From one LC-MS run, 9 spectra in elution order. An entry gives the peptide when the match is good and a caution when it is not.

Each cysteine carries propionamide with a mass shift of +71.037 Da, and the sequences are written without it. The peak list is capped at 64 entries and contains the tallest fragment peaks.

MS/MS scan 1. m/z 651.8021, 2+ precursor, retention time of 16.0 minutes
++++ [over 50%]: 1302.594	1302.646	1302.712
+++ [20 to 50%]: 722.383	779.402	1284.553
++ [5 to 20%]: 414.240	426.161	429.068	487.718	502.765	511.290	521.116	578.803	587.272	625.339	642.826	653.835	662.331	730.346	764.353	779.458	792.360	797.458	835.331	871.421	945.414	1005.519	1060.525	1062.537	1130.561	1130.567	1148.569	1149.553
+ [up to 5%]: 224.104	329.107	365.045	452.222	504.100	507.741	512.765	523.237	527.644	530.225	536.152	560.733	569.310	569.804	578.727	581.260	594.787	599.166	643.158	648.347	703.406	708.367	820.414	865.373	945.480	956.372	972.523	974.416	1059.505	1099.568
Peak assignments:
* 764.353 = y6
* 594.787 = y9++
* 426.161 = b3
* 956.372 = b7
* 1302.594 = parent
What it could be:
#1 NCHINECLSK: 90%

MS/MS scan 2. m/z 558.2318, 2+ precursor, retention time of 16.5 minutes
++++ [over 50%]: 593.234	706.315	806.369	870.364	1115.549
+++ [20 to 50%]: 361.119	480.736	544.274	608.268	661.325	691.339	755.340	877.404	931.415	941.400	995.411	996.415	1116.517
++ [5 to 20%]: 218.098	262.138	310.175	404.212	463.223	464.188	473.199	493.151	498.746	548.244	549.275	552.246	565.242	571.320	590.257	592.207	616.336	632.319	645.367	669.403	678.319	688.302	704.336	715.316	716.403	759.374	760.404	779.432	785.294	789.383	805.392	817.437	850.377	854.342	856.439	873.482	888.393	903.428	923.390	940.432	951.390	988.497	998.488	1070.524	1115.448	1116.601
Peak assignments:
* 262.138 = y2
* 404.212 = y4
* 608.268 = y6
* 755.340 = y7
* 870.364 = y8
* 941.400 = y9
* 361.119 = b3
* 544.274 = y6-CH4SO
* 590.257 = y6-H2O
* 691.339 = y7-CH4SO
* 806.369 = y8-CH4SO
* 877.404 = y9-CH4SO
* 923.390 = y9-H2O
* 218.098 = a2
* 1115.448 = parent
What it could be:
#1 CADFGM(+15.99)AADK: 99%

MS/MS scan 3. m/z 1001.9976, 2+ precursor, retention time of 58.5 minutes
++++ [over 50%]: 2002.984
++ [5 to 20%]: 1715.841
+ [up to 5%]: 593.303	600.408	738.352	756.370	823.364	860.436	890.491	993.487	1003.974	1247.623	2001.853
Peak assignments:
* 600.408 = y6
* 1247.623 = y12
* 1715.841 = y16
* 593.303 = b6
* 756.370 = b7
* 738.352 = b7-H2O
* 993.487 = parent-NH3++
* 2002.984 = parent
What it could be:
#1 STVPHAYATADCDLGAVLK: 60%
#2 anything else: 40%

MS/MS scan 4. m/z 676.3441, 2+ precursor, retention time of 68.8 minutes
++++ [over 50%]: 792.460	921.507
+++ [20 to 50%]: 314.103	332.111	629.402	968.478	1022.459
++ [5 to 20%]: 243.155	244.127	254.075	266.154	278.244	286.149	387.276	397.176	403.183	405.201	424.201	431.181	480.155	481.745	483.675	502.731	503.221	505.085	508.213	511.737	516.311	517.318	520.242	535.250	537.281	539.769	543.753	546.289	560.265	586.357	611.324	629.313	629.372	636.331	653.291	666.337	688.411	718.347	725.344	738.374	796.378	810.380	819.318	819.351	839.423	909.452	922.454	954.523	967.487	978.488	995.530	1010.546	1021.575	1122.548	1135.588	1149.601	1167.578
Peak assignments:
* 387.276 = y3
* 516.311 = y4
* 629.402 = y5
* 792.460 = y6
* 921.507 = y7
* 1135.588 = y9
* 332.111 = b3
* 431.181 = b4
* 314.103 = b3-H2O
* 403.183 = a4
What it could be:
#1 DTDVEYLEIVR: 99%

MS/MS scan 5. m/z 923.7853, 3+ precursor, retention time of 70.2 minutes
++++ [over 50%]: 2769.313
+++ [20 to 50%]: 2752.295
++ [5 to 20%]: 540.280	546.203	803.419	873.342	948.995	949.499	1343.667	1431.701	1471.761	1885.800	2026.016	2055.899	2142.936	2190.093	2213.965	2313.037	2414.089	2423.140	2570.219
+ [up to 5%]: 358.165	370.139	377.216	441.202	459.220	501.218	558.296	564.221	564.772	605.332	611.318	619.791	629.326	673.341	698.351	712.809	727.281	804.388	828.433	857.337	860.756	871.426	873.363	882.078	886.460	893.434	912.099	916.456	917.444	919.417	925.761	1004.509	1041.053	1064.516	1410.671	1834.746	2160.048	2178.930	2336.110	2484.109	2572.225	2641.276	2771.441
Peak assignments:
* 377.216 = y3
* 1343.667 = y13
* 1471.761 = y14
* 828.433 = y16++
* 948.995 = y19++
* 2026.016 = y20
* 2336.110 = y22
* 2423.140 = y23
* 2570.219 = y24
* 2641.276 = y25
* 873.342 = b7
* 871.426 = y8-NH3
* 1004.509 = y20-H2O++
* 564.221 = b5-NH3
* 727.281 = b6-NH3
* 2769.313 = parent
* 949.499 = y19++ 13C
What it could be:
#1 QAFSM(+15.99)YEPGSALKPFGGPPGDELTTR: 90%

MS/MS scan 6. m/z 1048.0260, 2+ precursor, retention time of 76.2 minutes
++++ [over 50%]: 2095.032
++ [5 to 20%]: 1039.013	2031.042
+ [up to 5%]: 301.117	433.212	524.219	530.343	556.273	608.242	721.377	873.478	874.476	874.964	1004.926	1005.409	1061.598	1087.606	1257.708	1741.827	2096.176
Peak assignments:
* 530.343 = y4
* 873.478 = y7
* 1087.606 = y9
* 1257.708 = y11
* 874.476 = y15++
* 608.242 = b5
* 1039.013 = parent-H2O++
* 2095.032 = parent
What it could be:
#1 MTDIM(+15.99)TEGITIVEDINKR: 80%
#2 M(+15.99)TDIMTEGITIVEDINKR: 10%

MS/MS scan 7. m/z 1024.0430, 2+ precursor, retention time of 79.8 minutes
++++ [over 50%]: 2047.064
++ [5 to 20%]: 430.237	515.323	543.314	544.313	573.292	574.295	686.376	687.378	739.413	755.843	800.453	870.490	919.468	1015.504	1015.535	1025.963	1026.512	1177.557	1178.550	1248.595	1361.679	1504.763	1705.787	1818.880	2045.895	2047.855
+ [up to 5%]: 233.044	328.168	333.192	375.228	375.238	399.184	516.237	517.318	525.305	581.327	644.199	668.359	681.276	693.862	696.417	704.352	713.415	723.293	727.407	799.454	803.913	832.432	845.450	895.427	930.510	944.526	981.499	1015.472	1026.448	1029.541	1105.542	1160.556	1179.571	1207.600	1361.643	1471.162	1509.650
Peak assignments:
* 375.238 = y3
* 832.432 = y7
* 919.468 = y8
* 1177.557 = y12
* 1248.595 = y13
* 1361.679 = y14
* 573.292 = b6
* 686.376 = b7
* 799.454 = b8
* 870.490 = b9
* 668.359 = b7-H2O
* 1015.504 = parent-NH3++
* 1178.550 = y12 13C
What it could be:
#1 SGSIVELIAGGGSSCSPVLSR: 90%

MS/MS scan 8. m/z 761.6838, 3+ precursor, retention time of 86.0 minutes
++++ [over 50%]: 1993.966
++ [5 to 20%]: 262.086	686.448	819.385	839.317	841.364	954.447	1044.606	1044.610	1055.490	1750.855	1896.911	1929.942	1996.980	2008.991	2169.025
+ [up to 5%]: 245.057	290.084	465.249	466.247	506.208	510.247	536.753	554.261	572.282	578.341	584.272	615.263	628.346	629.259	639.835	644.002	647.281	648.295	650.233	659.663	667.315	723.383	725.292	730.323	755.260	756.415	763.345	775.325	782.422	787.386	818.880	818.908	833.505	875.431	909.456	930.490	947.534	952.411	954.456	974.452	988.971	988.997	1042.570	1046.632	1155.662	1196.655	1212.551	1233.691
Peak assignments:
* 839.317 = y7
* 952.411 = y8
* 1212.551 = y10
* 818.880 = y14++
* 875.431 = y15++
* 1896.911 = y16
* 1993.966 = y17
* 290.084 = b2
* 647.281 = b5
* 775.325 = y7-CH4SO
* 988.971 = y17-NH3++
* 262.086 = a2
* 819.385 = y14++ 13C
What it could be:
#1 DCPFLISSHFLLDDGM(+15.99)ETR: 90%

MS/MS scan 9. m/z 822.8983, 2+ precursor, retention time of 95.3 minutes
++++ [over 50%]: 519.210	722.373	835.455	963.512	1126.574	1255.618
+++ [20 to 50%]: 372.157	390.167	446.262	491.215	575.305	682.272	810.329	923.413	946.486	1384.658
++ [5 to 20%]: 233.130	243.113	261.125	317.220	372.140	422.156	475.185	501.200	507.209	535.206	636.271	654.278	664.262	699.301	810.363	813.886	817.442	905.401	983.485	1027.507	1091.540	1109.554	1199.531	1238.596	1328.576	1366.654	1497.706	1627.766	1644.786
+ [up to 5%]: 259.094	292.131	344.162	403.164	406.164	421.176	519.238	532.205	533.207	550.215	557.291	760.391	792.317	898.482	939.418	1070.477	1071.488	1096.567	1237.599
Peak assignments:
* 963.512 = y7
* 1497.706 = y11
* 406.164 = b3
* 535.206 = b4
* 682.272 = b5
* 946.486 = y7-NH3
* 664.262 = b5-H2O
* 519.238 = b8-NH3++
* 507.209 = a4
* 654.278 = a5
* 813.886 = parent-H2O++
* 1644.786 = parent
What it could be:
#1 FEEEFIKMRMER: 90%

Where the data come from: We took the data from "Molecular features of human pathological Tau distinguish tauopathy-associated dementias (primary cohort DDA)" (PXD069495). Sample from Homo sapiens. Recorded for this sample: material: cerebral cortex; clinical group: chronic traumatic encephalopathy; extract: sarkosyl-insoluble fraction. The sample was digested using trypsin. Analysis was carried out on timsTOF Pro.